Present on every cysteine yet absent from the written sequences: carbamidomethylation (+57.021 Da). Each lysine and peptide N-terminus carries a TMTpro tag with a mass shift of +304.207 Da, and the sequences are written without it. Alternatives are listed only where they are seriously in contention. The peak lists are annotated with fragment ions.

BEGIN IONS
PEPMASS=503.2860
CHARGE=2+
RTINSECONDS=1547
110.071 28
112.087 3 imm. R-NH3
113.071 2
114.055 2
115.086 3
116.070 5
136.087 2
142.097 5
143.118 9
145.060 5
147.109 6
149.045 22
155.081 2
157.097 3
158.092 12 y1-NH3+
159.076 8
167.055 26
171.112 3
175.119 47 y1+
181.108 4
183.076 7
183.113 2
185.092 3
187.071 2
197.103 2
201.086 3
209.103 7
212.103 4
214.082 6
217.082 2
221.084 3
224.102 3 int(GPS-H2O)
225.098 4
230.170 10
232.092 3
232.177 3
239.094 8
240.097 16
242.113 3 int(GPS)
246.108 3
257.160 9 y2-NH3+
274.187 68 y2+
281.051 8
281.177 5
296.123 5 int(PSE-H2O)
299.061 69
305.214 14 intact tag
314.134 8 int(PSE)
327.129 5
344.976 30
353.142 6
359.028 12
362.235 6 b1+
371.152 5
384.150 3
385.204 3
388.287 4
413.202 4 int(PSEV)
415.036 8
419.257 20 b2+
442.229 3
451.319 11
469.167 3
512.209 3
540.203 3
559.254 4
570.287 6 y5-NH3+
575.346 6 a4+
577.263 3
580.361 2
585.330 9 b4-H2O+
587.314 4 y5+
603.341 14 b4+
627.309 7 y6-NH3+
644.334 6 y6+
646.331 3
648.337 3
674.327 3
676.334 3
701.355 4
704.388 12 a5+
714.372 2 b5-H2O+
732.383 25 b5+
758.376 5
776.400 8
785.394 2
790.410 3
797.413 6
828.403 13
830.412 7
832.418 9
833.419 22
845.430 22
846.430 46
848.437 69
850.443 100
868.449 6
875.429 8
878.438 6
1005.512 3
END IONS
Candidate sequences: {"GGPSEVR": "95%"}
Modified residues: only the fixed ones
Theoretical neutral mass: 1004.5575 Da
Error: -0.1 ppm
Backbone bonds with an ion: 5 of 6
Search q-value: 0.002
Protein: Serine/threonine-protein kinase DCLK1 (Dclk1, Q9JLM8)
Location: 171-177
Species: Mus musculus
Neutral mass: 1004.557 Da
Residues the ladder does not order: P3-S4

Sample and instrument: Derived from Mus musculus. Recorded for this sample: material: chondrocytes; extract: total protein (unenriched); fraction: 03. The peptides come from proteins digested with trypsin. MS/MS acquired on Orbitrap Fusion Lumos.